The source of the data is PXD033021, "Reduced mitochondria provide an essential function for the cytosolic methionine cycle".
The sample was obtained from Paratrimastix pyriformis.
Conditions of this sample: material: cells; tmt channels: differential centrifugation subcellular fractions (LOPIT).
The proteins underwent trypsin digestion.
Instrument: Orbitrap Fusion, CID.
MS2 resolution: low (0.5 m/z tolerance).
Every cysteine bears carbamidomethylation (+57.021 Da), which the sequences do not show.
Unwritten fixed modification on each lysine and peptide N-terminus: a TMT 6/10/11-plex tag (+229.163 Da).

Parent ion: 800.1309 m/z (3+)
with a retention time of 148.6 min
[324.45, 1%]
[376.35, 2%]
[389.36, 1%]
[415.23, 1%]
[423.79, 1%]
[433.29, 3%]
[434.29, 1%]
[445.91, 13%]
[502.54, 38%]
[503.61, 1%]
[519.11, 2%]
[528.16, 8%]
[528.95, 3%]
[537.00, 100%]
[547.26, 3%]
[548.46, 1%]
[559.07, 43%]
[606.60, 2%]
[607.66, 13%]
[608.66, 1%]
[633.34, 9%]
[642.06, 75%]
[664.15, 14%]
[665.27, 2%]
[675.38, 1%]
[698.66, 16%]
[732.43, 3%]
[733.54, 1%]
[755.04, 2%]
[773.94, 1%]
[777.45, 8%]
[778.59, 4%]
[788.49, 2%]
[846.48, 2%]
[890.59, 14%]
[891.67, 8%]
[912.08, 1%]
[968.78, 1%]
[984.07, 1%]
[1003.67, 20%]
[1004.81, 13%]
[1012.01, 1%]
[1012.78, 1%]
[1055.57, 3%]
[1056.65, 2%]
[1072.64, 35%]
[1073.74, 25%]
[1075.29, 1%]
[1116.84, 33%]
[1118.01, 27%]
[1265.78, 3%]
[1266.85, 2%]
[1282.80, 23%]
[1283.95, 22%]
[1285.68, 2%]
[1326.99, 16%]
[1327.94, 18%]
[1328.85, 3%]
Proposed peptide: VYGDILLLPIPENGQNGK
Confidence in the match: 0.99
Modifications: only the fixed ones; Elemental formula: C104[13C]8H182N24[15N]2O31; Monoisotopic mass: 2397.3673 Da; Share of listed intensity explained: 90%; Cleavages seen: 10 of 17; Residues the ladder does not order: V1-I5, P11-E12, G14-Q15, G17-K18
Peaks accounted for:
433.29: y2
434.29: y2 iso1
445.91: b6 2+
502.54: b7 2+
537.00: y8 2+
547.26: y3
548.46: y3 iso1
559.07: b8 2+
607.66: b9 2+
633.34: y10-NH3 2+ or y10-H2O 2+
642.06: y10 2+
664.15: b10 2+
698.66: y11 2+
732.43: y5
733.54: y5 iso1
777.45: b5
778.59: b5 iso1
846.48: y6
890.59: b6
891.67: b6 iso1
1003.67: b7
1004.81: b7 iso1
1055.57: y8-NH3
1056.65: y8-NH3 iso1
1072.64: y8
1073.74: y8 iso1
1116.84: b8
1118.01: b8 iso1
1265.78: y10-NH3
1266.85: y10-NH3 iso1
1282.80: y10
1283.95: y10 iso1
1326.99: b10